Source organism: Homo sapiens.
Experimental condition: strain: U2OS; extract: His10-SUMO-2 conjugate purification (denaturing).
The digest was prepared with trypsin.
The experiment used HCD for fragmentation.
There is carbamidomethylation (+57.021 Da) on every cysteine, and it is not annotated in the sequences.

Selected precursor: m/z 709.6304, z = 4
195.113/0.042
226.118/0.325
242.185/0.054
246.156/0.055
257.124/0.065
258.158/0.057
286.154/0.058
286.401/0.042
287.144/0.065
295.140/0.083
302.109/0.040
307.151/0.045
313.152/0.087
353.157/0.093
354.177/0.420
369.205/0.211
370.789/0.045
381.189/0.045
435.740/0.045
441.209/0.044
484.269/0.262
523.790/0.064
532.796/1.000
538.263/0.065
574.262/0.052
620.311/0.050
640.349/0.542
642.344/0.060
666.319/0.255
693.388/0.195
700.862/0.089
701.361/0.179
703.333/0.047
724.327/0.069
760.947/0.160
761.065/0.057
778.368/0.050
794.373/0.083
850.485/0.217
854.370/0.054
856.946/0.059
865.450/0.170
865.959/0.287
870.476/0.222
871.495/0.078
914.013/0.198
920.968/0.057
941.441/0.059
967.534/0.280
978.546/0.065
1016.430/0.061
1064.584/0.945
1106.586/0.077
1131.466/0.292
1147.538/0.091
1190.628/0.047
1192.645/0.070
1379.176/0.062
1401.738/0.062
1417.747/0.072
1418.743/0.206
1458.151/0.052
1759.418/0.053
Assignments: 532.80 [y10 2+], 1064.58 [y10], 640.35 [b5], 354.18 [internal-QQP], 226.12 [internal-PQ], 865.96 [y16 2+ 13C], 967.53 [y9], 484.27 [y9 2+], 666.32 [internal-PSQPQQ], 870.48 [y8], 850.49 [b7], 369.21 [b6 2+], 1418.74 [b12], 701.36 [b12-NH3 2+], 865.45 [y16 2+], 700.86 [b12-H2O 2+], 313.15 [internal-QPS], 295.14 [internal-QPS-H2O], 1417.75 [y13], 1192.65 [y11], 287.14 [b2], 257.12 [internal-QQ], 538.26 [internal-PSQPQ], 978.55 [b8], 523.79 [y10-H2O 2+], 856.95 [y16-NH3 2+], 920.97 [y17-NH3 2+], 246.16 [y2], 242.19 [internal-LK], 435.74 [y8 2+], 441.21 [internal-QQPS], 195.11 [internal-PP]
Peptide matches: {"(+42.01)-MLKPQPLQQPSQPQQPPPTQQAVAR": "99%"}
Elemental formula: C124H203N37O37S; Calculated monoisotopic mass: 2834.4861 Da